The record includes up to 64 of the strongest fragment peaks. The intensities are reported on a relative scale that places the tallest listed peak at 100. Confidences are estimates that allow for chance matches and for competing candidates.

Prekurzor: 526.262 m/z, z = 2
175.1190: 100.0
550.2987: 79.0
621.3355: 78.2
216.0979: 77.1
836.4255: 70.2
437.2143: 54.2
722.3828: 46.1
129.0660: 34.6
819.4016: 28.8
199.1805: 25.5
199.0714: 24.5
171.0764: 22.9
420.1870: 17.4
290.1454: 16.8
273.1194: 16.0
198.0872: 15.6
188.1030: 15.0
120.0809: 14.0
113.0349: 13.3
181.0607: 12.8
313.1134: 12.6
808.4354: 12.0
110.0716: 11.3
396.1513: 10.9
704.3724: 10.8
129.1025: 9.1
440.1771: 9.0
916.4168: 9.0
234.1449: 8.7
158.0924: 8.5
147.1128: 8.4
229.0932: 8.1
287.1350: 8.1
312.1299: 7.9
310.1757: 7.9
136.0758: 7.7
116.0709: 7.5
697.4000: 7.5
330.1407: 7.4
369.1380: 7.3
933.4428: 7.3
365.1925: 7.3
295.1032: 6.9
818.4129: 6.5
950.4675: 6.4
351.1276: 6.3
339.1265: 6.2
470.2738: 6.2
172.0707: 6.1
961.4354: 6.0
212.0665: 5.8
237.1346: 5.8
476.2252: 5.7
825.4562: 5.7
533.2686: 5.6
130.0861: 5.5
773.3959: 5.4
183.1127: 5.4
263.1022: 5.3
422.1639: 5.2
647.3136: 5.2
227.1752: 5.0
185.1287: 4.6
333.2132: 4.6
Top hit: TNNTALFDR
Estimated probability: 99%
PTMs: none | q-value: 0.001 | Precursor neutral mass: 1050.509 Da | Order taken from the database: none
Fragment annotation:
ion	m/z
y1	175.12
y2	290.15
y3	437.21
y4	550.30
y5	621.34
y6	722.38
y7	836.43
y8	950.47
b2	216.10
b3	330.14
y1-17	158.09
y2-17	273.12
y3-17	420.19
y4-17	533.27
y6-18	704.37
y7-18	818.41
y7-17	819.40
y8-17	933.44
b2-18	198.09
b2-17	199.07
b3-18	312.13
b3-17	313.11
a2	188.10
int AL	185.13
int NN	229.09
int FD	263.10
int NTA	287.14
imm(F)	120.08

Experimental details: The study's record names Spodoptera frugiperda and Trichoplusia ni. Recorded for this sample: strain: Sf21; material: cells; extract: tryptic peptides, high pH reversed-phase prefractionated; method: MaxQuant Andromeda peak list, HCD FTMS. The protease used was trypsin. These are deconvoluted peaks, so an ion of higher charge, the precursor included, can appear at its 1+ m/z.